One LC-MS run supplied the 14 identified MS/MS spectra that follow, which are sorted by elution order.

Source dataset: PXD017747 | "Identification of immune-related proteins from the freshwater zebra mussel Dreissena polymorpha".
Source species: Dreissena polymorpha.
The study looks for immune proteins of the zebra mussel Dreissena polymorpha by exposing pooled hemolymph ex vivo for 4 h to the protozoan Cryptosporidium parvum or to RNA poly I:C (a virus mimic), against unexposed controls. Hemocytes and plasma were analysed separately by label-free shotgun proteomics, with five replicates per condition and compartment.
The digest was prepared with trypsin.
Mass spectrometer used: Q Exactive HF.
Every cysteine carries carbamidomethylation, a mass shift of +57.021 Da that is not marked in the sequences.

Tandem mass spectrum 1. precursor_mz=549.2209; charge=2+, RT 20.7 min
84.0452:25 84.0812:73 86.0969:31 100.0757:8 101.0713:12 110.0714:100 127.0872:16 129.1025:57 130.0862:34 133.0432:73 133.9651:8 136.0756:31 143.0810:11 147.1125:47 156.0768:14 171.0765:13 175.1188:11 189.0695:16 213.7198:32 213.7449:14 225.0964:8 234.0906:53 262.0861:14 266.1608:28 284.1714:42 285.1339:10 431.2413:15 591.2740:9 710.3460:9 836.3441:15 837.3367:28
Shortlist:
- CTNMCFHK	near certain, 99%
Precursor mass error: +1.8 ppm
Bond coverage: 5 of 7
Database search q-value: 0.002
Order taken from the database: C1-T2, N3-M4
Peak identities: 84.0812 [imm(K-NH3)], 110.0714 [imm(H)], 129.1025 [y1-H2O], 130.0862 [y1-NH3], 133.0432 [a1], 147.1125 [y1], 234.0906 [a2], 262.0861 [b2], 266.1608 [y2-H2O], 284.1714 [y2], 285.1339 [int(FH)], 431.2413 [y3], 591.2740 [y4], 836.3441 [y6]

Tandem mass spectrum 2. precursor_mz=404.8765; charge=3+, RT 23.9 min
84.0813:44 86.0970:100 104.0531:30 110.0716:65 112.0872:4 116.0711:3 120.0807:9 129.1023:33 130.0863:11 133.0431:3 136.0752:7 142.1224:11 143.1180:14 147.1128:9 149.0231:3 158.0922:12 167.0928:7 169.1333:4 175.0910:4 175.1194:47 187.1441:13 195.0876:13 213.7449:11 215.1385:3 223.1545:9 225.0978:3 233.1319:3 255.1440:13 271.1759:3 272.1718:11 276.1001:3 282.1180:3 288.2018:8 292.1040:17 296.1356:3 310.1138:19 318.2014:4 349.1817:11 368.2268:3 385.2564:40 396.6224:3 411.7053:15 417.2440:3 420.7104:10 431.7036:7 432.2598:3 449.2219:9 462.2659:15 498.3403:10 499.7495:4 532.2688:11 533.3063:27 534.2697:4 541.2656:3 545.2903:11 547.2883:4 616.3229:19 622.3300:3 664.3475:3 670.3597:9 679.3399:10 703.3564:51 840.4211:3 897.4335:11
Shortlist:
- ITTGHSACLPR	near certain, 99%
Precursor mass error: -0.3 ppm
Bond coverage: 9 of 10
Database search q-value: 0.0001
Order taken from the database: I1-T2
Peak identities: 86.0970 [imm(L/I)], 110.0716 [imm(H)], 112.0872 [imm(R-NH3)], 133.0431 [imm(C(cam))], 158.0922 [y1-NH3], 167.0928 [int(GH-CO)], 175.1194 [y1], 187.1441 [a2], 195.0876 [int(GH)], 215.1385 [b2], 225.0978 [int(HS)], 255.1440 [y2-NH3], 272.1718 [y2], 282.1180 [int(GHS)], 296.1356 [int(TGH)], 368.2268 [y3-NH3], 385.2564 [y3], 411.7053 [y7-H2O 2+], 420.7104 [y7 2+], 449.2219 [y8 2+], 499.7495 [y9 2+], 541.2656 [y10-H2O 2+], 545.2903 [y4], 616.3229 [y5], 703.3564 [y6], 840.4211 [y7], 897.4335 [y8]
Probably mixed in: SGMALSSR, charge 2, m/z 404.70; its peaks: 276.1001 [b3], 349.1817 [y3], 462.2659 [y4], 533.3063 [y5], 664.3475 [y6]

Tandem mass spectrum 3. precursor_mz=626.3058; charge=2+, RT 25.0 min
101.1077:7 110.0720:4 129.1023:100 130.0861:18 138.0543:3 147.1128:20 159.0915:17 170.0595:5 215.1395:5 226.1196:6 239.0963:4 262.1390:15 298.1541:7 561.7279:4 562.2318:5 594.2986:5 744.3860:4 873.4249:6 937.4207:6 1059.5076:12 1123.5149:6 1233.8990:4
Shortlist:
- KWENAM[+15.9949]TIDK	very likely, 90%
Precursor mass error: +0.4 ppm
Bond coverage: 4 of 9
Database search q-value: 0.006
Order taken from the database: E3-I8
Peak identities: 101.1077 [a1], 129.1023 [y1-H2O], 130.0861 [y1-NH3], 147.1128 [y1], 159.0915 [imm(W)], 262.1390 [y2], 298.1541 [b2-NH3], 744.3860 [y7-CH4SO], 937.4207 [y8], 1059.5076 [y9-CH4SO], 1123.5149 [y9]

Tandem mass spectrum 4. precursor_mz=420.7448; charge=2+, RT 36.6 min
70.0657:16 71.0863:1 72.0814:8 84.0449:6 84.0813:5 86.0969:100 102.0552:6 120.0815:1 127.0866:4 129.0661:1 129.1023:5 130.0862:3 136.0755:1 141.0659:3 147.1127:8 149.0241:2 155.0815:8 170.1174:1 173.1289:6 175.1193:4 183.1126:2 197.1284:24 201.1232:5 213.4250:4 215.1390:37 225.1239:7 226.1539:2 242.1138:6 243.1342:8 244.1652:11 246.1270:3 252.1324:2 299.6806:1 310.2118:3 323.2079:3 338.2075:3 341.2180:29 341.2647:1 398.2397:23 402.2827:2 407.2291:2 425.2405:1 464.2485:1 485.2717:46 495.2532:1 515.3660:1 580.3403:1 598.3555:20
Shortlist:
- ELLSGPPK	near certain, 99%
Precursor mass error: -0.3 ppm
Bond coverage: 6 of 7
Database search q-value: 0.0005
Order taken from the database: E1-L2
Peak identities: 70.0657 [imm(P)], 84.0449 [imm(E-H2O)], 84.0813 [imm(K-NH3)], 86.0969 [imm(L/I)], 102.0552 [a1], 127.0866 [int(GP-CO)], 129.1023 [y1-H2O], 130.0862 [y1-NH3], 147.1127 [y1], 155.0815 [int(GP)], 173.1289 [int(LS-CO)], 183.1126 [int(LS-H2O)], 201.1232 [int(LS)], 215.1390 [a2], 225.1239 [b2-H2O], 226.1539 [y2-H2O], 242.1138 [int(SGP)], 243.1342 [b2], 244.1652 [y2], 252.1324 [int(GPP)], 299.6806 [y6 2+], 323.2079 [y3-H2O], 338.2075 [b3-H2O], 341.2180 [y3], 398.2397 [y4], 425.2405 [b4-H2O], 485.2717 [y5], 580.3403 [y6-H2O], 598.3555 [y6]

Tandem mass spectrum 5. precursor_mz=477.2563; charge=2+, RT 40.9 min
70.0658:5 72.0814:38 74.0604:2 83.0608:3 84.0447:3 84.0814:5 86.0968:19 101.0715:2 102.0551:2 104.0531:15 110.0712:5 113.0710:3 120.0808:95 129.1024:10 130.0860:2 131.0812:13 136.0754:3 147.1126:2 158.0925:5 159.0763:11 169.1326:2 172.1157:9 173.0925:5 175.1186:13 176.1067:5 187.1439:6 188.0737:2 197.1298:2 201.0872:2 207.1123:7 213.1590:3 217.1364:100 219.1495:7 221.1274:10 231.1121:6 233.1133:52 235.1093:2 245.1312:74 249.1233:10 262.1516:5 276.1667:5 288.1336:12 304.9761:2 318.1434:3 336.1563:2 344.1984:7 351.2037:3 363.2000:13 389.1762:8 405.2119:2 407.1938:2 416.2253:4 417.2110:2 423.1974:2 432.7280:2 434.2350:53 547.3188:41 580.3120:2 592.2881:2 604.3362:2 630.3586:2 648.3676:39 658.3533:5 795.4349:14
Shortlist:
- ASFTIATSR	near certain, 99%
Precursor mass error: +0.3 ppm
Bond coverage: 7 of 8
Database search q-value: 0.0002
Order taken from the database: A1-S2
Peak identities: 74.0604 [imm(T)], 86.0968 [imm(L/I)], 120.0808 [imm(F)], 131.0812 [a2], 158.0925 [y1-NH3], 159.0763 [b2], 173.0925 [int(AT)], 175.1186 [y1], 207.1123 [int(SF-CO)], 221.1274 [int(FT-CO)], 231.1121 [int(FT-H2O)], 235.1093 [int(SF)], 249.1233 [int(FT)], 262.1516 [y2], 288.1336 [b3-H2O], 318.1434 [int(SFT-H2O)], 336.1563 [int(SFT)], 363.2000 [y3], 407.1938 [b4], 416.2253 [y4-H2O], 417.2110 [y4-NH3], 432.7280 [y8-H2O 2+], 434.2350 [y4], 547.3188 [y5], 630.3586 [y6-H2O], 648.3676 [y6], 795.4349 [y7]

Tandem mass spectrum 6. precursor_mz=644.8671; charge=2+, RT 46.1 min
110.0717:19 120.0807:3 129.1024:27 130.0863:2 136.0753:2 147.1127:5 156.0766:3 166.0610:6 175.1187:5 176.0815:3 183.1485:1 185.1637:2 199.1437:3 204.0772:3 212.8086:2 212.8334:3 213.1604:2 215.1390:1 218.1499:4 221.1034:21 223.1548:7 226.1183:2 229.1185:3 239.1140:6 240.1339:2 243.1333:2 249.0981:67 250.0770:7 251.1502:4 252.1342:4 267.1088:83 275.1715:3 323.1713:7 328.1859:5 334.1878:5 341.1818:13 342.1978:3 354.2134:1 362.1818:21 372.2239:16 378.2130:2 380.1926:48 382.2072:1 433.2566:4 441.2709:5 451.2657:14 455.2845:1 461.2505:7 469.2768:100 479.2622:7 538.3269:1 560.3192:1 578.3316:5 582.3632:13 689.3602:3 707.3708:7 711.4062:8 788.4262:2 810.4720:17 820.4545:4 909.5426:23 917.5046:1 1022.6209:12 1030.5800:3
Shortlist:
- EHIVVELPPGAK	near certain, 99%
Precursor mass error: +0.7 ppm
Bond coverage: 10 of 11
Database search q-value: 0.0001
Order taken from the database: E1-H2
Peak identities: 110.0717 [imm(H)], 129.1024 [y1-H2O], 130.0863 [y1-NH3], 147.1127 [y1], 185.1637 [int(IV-CO)], 199.1437 [int(VV)], 213.1604 [int(IV)], 215.1390 [int(EL-CO)], 218.1499 [y2], 223.1548 [int(HI-CO)], 226.1183 [int(PGA)], 229.1185 [int(VE)], 239.1140 [a2], 243.1333 [int(EL)], 249.0981 [b2-H2O], 251.1502 [int(HI)], 252.1342 [int(PPG)], 267.1088 [b2], 275.1715 [y3], 323.1713 [int(PPGA)], 328.1859 [int(VVE)], 354.2134 [y4-H2O], 362.1818 [b3-H2O], 372.2239 [y4], 380.1926 [b3], 441.2709 [int(IVVE)], 451.2657 [a4], 461.2505 [b4-H2O], 469.2768 [y5], 479.2622 [b4], 560.3192 [b5-H2O], 578.3316 [b5], 582.3632 [y6], 689.3602 [b6-H2O], 707.3708 [b6], 711.4062 [y7], 810.4720 [y8], 820.4545 [b7], 909.5426 [y9], 917.5046 [b8], 1022.6209 [y10]

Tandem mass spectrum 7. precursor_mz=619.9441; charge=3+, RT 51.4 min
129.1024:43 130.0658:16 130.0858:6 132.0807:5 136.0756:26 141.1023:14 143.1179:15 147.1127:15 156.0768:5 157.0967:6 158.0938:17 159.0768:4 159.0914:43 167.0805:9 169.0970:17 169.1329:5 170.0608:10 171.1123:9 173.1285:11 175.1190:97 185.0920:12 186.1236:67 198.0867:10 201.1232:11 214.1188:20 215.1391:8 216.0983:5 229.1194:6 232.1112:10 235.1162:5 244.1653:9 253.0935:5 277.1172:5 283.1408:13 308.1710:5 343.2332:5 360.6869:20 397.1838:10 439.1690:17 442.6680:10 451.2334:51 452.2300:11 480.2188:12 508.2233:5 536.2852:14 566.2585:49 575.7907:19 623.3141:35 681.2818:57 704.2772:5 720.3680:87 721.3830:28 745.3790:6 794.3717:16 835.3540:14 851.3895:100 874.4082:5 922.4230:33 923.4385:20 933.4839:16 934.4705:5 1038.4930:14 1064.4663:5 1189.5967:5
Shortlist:
- WDHPGQNTAGLDDFER	near certain, 99%
Precursor mass error: +1.4 ppm
Bond coverage: 9 of 15
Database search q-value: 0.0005
Order taken from the database: W1-H3, P4-N7, F14-E15
Peak identities: 143.1179 [int(GL-CO)], 158.0938 [y1-NH3], 159.0914 [imm(W)], 171.1123 [int(GL)], 175.1190 [y1], 198.0867 [int(NT-H2O)], 201.1232 [int(LD-CO)], 216.0983 [int(NT)], 229.1194 [int(LD)], 253.0935 [int(DH)], 277.1172 [int(FE)], 283.1408 [int(PGQ)], 397.1838 [int(PGQN)], 439.1690 [b3], 451.2334 [y3], 566.2585 [y4], 681.2818 [y5], 704.2772 [b6-NH3], 794.3717 [y6], 835.3540 [b7], 851.3895 [y7], 922.4230 [y8], 1064.4663 [b10]

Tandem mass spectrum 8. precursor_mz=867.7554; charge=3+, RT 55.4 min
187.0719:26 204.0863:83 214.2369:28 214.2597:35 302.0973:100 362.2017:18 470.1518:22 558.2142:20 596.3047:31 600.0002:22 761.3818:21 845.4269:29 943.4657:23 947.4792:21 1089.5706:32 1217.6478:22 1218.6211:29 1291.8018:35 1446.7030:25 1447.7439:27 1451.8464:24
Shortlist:
- ADDANAEGQGILTQQAATHIYASQK	very likely, 90%
Precursor mass error: -0.9 ppm
Bond coverage: 8 of 24
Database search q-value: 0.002
Order taken from the database: A1-D2, A4-A6, E7-Q14, T18-I20, Y21-A22, S23-K25
Peak identities: 187.0719 [b2], 302.0973 [b3], 362.2017 [y3], 470.1518 [b5-NH3], 558.2142 [b6], 596.3047 [y5], 947.4792 [y8], 1089.5706 [y10], 1217.6478 [y11]

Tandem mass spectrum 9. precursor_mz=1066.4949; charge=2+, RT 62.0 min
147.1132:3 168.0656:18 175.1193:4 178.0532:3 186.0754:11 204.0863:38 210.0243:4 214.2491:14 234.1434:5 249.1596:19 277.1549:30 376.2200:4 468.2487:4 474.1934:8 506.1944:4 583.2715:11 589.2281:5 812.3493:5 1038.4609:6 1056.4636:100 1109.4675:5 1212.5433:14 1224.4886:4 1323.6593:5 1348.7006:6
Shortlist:
- YLVASGSNQGVPFNDDYASK	very likely, 90%
Precursor mass error: -5.0 ppm
Bond coverage: 9 of 19
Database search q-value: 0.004
Order taken from the database: Y1-L2, A4-Q9, G10-V11, P12-F13, N14-D15, Y17-A18
Peak identities: 147.1132 [y1], 234.1434 [y2], 249.1596 [a2], 277.1549 [b2], 376.2200 [b3], 468.2487 [y4], 583.2715 [y5], 589.2281 [int(PFNDD)], 812.3493 [y7], 1038.4609 [y9-H2O], 1056.4636 [y9], 1212.5433 [y11]

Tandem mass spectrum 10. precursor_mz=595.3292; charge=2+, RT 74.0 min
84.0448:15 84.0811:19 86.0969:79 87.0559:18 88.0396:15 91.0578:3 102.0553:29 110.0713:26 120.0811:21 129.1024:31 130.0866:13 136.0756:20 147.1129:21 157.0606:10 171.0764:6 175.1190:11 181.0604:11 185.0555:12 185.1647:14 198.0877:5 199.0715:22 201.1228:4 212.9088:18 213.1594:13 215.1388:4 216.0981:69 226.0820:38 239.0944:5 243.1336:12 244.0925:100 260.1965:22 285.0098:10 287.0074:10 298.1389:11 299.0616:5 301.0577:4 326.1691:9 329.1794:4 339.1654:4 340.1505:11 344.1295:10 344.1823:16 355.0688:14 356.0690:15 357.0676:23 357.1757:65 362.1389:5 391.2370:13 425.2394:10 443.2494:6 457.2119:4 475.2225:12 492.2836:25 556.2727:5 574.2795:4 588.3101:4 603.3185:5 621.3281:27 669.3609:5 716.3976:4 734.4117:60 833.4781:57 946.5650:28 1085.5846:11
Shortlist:
- NELVIETMLK	near certain, 99%
Precursor mass error: +1.2 ppm
Bond coverage: 8 of 9
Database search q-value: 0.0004
Order taken from the database: N1-E2
Peak identities: 84.0448 [imm(E-H2O)], 84.0811 [imm(K-NH3)], 86.0969 [imm(L/I)], 87.0559 [a1], 102.0553 [imm(E)], 129.1024 [y1-H2O], 130.0866 [y1-NH3], 147.1129 [y1], 185.1647 [int(LV-CO)], 213.1594 [int(LV)], 215.1388 [int(EL-CO)], 216.0981 [a2], 226.0820 [b2-H2O], 243.1336 [int(EL)], 244.0925 [b2], 260.1965 [y2], 326.1691 [int(IET-H2O)], 329.1794 [a3], 339.1654 [b3-H2O], 340.1505 [b3-NH3], 344.1295 [int(ETM-H2O)], 344.1823 [int(IET)], 357.1757 [b3], 362.1389 [int(ETM)], 391.2370 [y3], 443.2494 [int(VIET)], 475.2225 [int(IETM)], 492.2836 [y4], 603.3185 [y5-H2O], 621.3281 [y5], 716.3976 [y6-H2O], 734.4117 [y6], 833.4781 [y7], 946.5650 [y8]

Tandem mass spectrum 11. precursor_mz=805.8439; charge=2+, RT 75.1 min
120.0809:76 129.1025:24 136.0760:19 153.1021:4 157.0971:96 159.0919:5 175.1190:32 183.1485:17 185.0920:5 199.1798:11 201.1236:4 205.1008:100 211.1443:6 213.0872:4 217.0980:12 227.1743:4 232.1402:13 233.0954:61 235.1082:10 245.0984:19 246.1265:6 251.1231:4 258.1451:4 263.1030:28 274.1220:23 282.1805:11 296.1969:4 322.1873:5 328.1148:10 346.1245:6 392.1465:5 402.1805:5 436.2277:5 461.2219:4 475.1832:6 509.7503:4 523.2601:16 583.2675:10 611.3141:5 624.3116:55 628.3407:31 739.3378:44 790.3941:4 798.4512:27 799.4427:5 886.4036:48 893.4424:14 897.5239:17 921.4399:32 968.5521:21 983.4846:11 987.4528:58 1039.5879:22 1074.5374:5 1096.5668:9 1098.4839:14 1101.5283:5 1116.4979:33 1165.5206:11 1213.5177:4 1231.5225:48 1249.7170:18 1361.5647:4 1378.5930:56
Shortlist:
- TMFDETFDTSNFR	near certain, 99%
Precursor mass error: +0.9 ppm
Bond coverage: 11 of 12
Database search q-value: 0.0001
Order taken from the database: T1-M2
Peak identities: 120.0809 [imm(F)], 175.1190 [y1], 205.1008 [a2], 233.0954 [b2], 235.1082 [int(FD-CO)], 263.1030 [int(FD)], 322.1873 [y2], 328.1148 [int(DET-H2O)], 346.1245 [int(DET)], 392.1465 [int(FDE)], 436.2277 [y3], 523.2601 [y4], 624.3116 [y5], 739.3378 [y6], 886.4036 [y7], 987.4528 [y8], 1098.4839 [y9-H2O], 1116.4979 [y9], 1213.5177 [y10-H2O], 1231.5225 [y10], 1361.5647 [y11-NH3], 1378.5930 [y11]

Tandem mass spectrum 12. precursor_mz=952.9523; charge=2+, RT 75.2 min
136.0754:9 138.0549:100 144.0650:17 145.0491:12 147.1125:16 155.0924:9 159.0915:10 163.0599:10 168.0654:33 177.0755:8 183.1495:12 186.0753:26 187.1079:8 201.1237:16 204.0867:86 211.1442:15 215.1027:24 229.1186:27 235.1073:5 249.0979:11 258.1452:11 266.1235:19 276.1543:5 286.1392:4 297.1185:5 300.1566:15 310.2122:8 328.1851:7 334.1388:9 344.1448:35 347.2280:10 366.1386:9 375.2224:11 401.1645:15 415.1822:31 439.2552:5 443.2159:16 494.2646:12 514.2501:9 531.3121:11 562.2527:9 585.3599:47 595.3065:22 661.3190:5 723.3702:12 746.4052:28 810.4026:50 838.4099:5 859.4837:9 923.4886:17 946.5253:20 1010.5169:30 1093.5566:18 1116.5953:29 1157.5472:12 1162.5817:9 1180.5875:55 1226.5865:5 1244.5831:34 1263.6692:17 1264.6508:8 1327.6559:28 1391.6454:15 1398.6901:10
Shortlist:
- VDLDAFSM[+15.9949]SISQTM[+15.9949]SIK	near certain, 99%
Precursor mass error: -0.4 ppm
Bond coverage: 14 of 16
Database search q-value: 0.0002
Order taken from the database: V1-D2, S15-I16
Peak identities: 147.1125 [y1], 187.1079 [a2], 215.1027 [b2], 300.1566 [int(LDA)], 328.1851 [b3], 334.1388 [int(DAF)], 344.1448 [int(DLD)], 347.2280 [y3], 415.1822 [int(DLDA)], 443.2159 [b4], 494.2646 [y4], 514.2501 [b5], 531.3121 [y5-CH4SO], 595.3065 [y5], 661.3190 [b6], 723.3702 [y6], 746.4052 [y7-CH4SO], 810.4026 [y7], 859.4837 [y8-CH4SO], 923.4886 [y8], 946.5253 [y9-CH4SO], 1010.5169 [y9], 1093.5566 [y10-CH4SO], 1157.5472 [y10], 1180.5875 [y11-CH4SO], 1226.5865 [y11-H2O], 1244.5831 [y11], 1327.6559 [y12-CH4SO], 1391.6454 [y12], 1398.6901 [y13-CH4SO]

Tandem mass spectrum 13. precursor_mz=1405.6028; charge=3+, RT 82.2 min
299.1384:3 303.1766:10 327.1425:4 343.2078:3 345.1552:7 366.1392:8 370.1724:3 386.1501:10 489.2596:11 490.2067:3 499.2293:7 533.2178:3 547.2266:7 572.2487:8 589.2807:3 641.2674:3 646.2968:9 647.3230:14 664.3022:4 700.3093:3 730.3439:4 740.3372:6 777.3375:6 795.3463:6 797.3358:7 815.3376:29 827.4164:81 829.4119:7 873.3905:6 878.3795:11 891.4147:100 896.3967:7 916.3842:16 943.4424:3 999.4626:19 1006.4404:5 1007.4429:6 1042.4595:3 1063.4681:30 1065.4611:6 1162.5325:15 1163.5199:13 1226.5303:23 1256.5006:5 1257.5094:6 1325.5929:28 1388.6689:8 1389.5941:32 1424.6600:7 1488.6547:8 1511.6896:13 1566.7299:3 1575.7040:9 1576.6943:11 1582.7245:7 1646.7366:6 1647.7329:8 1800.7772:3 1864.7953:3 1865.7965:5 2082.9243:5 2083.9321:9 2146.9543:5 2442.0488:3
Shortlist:
- GMSWAYVTPQCLSNDPTCPGGASMASVYYGDPM[+15.9949]GTWQR	very likely, 90%
Precursor mass error: +3.1 ppm
Bond coverage: 16 of 37
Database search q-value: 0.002
Order taken from the database: G1-A5, Y6-V7, P9-C18, P19-A22, S23-M24, P32-M33, G34-T35, Q37-R38
Peak identities: 303.1766 [y2], 327.1425 [int(SWA-H2O)], 345.1552 [int(SWA)], 370.1724 [int(PGGAS)], 386.1501 [int(PQC)], 489.2596 [y3], 533.2178 [b5], 647.3230 [y5], 700.3093 [int(PQCLSN)], 777.3375 [b7-H2O], 795.3463 [b7], 815.3376 [y14-NH3 2+], 827.4164 [y7-CH4SO], 873.3905 [y7-H2O], 878.3795 [b8-H2O], 891.4147 [y7], 896.3967 [b8], 999.4626 [y9-CH4SO], 1006.4404 [y8], 1007.4429 [y8 isotope], 1063.4681 [y9], 1065.4611 [y20-NH3 2+], 1162.5325 [y10-CH4SO], 1226.5303 [y10], 1325.5929 [y11-CH4SO], 1389.5941 [y11], 1424.6600 [y12-CH4SO], 1488.6547 [y12], 1511.6896 [y13-CH4SO], 1575.7040 [y13], 1576.6943 [y13 isotope], 1582.7245 [y14-CH4SO], 1646.7366 [y14], 1647.7329 [y14 isotope], 1864.7953 [y16], 1865.7965 [y16 isotope], 2082.9243 [y20-CH4SO], 2083.9321 [y20-CH4SO isotope], 2146.9543 [y20]

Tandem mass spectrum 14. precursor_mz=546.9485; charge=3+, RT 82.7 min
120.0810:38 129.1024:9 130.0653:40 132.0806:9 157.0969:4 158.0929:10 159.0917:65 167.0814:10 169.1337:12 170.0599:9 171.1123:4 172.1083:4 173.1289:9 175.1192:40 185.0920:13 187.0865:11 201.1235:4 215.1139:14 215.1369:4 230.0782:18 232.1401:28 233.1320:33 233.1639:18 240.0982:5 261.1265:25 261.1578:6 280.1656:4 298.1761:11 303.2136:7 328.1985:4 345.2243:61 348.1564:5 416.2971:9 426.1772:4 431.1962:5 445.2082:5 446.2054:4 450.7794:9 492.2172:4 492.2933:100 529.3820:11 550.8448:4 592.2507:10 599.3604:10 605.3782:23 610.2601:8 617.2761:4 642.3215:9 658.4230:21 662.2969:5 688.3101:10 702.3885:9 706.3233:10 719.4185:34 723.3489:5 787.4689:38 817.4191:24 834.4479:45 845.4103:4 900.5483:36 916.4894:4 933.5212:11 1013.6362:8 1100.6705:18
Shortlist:
- M[+15.9949]LSTWAVDNLFIGR	near certain, 99%
Precursor mass error: +0.1 ppm
Bond coverage: 10 of 13
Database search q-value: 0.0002
Order taken from the database: M1-L2, T4-A6
Peak identities: 120.0810 [imm(F)], 158.0929 [y1-NH3], 159.0917 [imm(W)], 171.1123 [int(AV)], 173.1289 [int(LS-CO)], 175.1192 [y1], 201.1235 [int(LS)], 215.1139 [y2-NH3], 230.0782 [int(DN)], 232.1401 [y2], 233.1320 [a2], 233.1639 [int(LF-CO)], 261.1265 [b2], 261.1578 [int(LF)], 328.1985 [y3-NH3], 345.2243 [y3], 348.1564 [b3], 431.1962 [b4-H2O], 446.2054 [int(STWA)], 492.2933 [y4], 605.3782 [y5], 617.2761 [b5-H2O], 642.3215 [b6-CH4SO], 688.3101 [b6-H2O], 702.3885 [y6-NH3], 706.3233 [b6], 719.4185 [y6], 817.4191 [y7-NH3], 834.4479 [y7], 916.4894 [y8-NH3], 933.5212 [y8]